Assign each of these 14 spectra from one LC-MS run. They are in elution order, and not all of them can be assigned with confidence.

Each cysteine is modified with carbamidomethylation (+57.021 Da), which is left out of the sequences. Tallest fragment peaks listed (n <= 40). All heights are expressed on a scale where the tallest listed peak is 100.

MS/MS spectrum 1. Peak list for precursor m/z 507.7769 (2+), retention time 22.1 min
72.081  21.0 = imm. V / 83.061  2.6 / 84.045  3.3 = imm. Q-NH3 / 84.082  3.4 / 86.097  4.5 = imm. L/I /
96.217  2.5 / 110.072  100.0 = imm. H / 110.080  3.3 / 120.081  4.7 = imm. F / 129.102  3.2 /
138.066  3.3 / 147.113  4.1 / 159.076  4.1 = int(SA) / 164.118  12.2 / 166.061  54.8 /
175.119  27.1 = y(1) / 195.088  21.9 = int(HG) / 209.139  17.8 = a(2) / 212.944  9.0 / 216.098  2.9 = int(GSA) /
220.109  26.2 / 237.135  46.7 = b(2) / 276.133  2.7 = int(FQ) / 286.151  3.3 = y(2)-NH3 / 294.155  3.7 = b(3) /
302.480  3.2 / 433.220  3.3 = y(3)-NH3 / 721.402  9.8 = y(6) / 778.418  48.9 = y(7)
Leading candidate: VHGSAIFQR
ID confidence: 90%
Share of listed intensity explained: 72%; Residues the ladder does not order: V1-H2, S4-Q8

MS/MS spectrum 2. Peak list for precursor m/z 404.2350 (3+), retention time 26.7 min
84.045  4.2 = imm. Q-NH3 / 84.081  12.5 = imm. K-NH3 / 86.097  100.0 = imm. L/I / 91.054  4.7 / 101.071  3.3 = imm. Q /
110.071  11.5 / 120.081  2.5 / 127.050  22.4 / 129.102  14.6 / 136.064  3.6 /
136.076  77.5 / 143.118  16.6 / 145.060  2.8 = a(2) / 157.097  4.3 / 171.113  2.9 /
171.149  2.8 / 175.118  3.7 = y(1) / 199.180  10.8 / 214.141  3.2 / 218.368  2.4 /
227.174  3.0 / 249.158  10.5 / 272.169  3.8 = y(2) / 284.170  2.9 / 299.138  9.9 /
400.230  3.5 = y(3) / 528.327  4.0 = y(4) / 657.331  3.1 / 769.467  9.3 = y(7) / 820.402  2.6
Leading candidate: GDAVVGAIKQPR
ID confidence: 90%
Share of listed intensity explained: 41%; Residues the ladder does not order: G1-V5, G6-I8

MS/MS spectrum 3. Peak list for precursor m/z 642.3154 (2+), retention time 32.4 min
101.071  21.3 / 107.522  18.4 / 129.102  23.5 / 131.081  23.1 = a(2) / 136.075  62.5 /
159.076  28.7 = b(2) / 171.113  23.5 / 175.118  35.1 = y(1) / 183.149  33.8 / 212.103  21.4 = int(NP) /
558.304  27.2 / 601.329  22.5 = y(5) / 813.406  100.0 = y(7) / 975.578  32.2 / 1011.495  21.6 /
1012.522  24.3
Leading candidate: SANPTPDESPLR
ID confidence: 90%
Share of listed intensity explained: 44%; Residues the ladder does not order: S1-A2, N3-T5, P6-D7, E8-L11

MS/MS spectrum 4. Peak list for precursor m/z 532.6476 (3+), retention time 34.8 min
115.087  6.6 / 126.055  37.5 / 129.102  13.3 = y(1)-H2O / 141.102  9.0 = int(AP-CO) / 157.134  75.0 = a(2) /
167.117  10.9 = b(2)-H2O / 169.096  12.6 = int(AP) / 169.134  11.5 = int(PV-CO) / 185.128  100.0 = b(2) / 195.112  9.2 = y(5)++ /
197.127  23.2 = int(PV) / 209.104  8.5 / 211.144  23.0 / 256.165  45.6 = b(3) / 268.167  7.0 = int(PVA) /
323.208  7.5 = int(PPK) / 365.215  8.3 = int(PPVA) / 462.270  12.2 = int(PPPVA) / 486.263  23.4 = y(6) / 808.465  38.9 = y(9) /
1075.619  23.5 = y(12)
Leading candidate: LAAAPPPVAPPKPAGGGK
ID confidence: 90%
Share of listed intensity explained: 85%; Residues the ladder does not order: L1-A2, A4-P6, P7-A9, P10-K12, A14-K18

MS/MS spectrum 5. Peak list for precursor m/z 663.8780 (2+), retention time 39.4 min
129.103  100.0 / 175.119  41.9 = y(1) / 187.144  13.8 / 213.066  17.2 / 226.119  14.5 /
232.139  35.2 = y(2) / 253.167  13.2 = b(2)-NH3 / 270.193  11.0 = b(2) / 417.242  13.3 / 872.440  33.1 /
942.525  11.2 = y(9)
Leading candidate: IRDAVALVQEGR
ID confidence: 90%
Share of listed intensity explained: 37%; Residues the ladder does not order: I1-R2, A4-E10

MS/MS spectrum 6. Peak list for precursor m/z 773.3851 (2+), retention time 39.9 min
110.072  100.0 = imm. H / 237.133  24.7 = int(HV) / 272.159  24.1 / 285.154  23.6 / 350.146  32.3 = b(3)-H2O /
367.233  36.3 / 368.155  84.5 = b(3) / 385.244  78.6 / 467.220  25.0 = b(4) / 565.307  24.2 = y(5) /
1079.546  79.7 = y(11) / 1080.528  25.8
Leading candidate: ETHVVAASADGFVSR
ID confidence: 60%

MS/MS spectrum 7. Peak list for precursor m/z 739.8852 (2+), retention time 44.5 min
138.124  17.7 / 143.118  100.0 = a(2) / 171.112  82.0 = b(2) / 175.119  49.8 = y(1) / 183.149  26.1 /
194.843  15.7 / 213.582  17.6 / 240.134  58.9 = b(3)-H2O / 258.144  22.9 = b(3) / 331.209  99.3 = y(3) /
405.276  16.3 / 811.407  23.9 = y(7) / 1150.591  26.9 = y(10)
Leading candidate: AVSAPIEHIDDGVR
ID confidence: 90%
Share of listed intensity explained: 83%; Residues the ladder does not order: A1-V2, P5-E7, H8-D11, G12-V13

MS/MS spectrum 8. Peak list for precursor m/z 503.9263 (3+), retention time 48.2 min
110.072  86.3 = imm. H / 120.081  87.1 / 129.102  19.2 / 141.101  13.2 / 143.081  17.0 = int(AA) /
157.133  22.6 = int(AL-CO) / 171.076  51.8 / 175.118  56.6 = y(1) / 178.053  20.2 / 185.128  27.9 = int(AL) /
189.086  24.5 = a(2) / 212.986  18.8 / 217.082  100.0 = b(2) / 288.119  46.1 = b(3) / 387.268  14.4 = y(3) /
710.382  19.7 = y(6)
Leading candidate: TDALAAAGEHADLVR
ID confidence: 90%
Share of listed intensity explained: 66%; Residues the ladder does not order: T1-D2, L4-E9, H10-D12, L13-V14

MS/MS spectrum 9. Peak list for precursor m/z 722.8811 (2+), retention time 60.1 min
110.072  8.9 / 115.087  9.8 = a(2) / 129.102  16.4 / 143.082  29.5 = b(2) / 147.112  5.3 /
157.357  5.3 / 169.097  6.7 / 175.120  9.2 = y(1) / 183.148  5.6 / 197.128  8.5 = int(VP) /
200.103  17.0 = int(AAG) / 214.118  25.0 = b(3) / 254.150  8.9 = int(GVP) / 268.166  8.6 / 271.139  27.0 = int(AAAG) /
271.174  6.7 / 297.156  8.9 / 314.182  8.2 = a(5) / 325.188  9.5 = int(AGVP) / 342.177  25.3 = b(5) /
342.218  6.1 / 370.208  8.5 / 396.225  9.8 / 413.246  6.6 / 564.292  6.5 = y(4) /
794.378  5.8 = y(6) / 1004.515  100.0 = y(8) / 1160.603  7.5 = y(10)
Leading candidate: AAAAGVPLTEFQNR
ID confidence: 99%
Share of listed intensity explained: 74%; Residues the ladder does not order: P7-L8, T9-E10, F11-N13

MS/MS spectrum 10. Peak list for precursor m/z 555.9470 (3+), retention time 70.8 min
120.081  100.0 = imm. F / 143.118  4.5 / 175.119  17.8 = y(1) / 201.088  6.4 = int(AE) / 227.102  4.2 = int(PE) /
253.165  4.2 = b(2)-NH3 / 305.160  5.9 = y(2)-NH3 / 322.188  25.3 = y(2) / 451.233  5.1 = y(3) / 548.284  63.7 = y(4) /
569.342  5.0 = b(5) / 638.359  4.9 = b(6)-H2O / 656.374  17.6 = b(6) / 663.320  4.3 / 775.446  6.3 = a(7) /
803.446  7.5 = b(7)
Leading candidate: LRGLESFAEDPEFR
ID confidence: 99%
Share of listed intensity explained: 97%; Residues the ladder does not order: L1-E5, A8-D10

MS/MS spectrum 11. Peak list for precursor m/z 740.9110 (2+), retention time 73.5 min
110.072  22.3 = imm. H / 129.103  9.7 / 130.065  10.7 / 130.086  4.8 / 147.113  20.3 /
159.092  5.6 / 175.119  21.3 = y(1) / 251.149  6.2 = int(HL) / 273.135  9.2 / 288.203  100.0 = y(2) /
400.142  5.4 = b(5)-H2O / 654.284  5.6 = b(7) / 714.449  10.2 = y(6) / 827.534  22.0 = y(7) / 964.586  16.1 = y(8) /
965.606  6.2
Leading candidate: SGGTDVHLVLVDLR
ID confidence: 90%
Share of listed intensity explained: 76%; Residues the ladder does not order: S1-V6, V9-D12

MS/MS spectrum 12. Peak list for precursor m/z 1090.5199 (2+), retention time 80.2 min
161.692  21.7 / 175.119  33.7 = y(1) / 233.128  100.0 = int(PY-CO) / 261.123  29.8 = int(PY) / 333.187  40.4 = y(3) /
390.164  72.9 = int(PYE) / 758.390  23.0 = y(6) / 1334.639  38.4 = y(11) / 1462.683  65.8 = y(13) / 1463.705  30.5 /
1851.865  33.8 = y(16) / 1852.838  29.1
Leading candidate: LSQPYEGASDVQFYYVSAR
ID confidence: 90%
Share of listed intensity explained: 84%; Residues the ladder does not order: L1-Q3, P4-E6, G7-A8, S9-F13, Y14-V16, S17-A18

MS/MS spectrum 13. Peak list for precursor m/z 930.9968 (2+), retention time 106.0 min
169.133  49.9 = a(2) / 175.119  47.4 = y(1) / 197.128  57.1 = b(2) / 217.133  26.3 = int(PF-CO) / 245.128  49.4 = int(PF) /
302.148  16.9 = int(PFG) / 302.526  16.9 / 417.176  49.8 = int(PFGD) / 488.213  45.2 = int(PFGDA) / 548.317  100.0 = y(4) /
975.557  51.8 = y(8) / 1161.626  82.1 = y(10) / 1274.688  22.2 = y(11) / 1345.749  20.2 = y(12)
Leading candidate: VPFGDALGELNTVPLYR
ID confidence: 90%
Share of listed intensity explained: 97%; Residues the ladder does not order: V1-P2, F3-D5, G8-E9, L10-V13, P14-Y16

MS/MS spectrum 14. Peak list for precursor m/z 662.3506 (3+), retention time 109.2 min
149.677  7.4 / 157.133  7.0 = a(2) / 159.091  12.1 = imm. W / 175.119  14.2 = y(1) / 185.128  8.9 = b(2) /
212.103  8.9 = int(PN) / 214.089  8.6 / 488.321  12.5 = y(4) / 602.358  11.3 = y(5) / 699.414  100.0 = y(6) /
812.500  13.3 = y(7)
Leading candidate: IAWDSLIGSDDLPNTIVR
ID confidence: 90%
Share of listed intensity explained: 92%; Residues the ladder does not order: I1-A2, W3-D11, T15-V17

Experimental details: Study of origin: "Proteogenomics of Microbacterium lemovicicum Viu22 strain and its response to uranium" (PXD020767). Organism of origin: Microbacterium sp. LEw-1055. Shotgun proteomics of the bacterium Microbacterium lemovicicum Viu22 exposed to 10 µM uranyl nitrate versus an untreated control, sampled at 30 min, 4 h and 24 h. Proteins were identified against a database derived from the strain's complete genome. Sample conditions: strain: Viu22. Enzyme: trypsin. Data acquired on Q Exactive HF.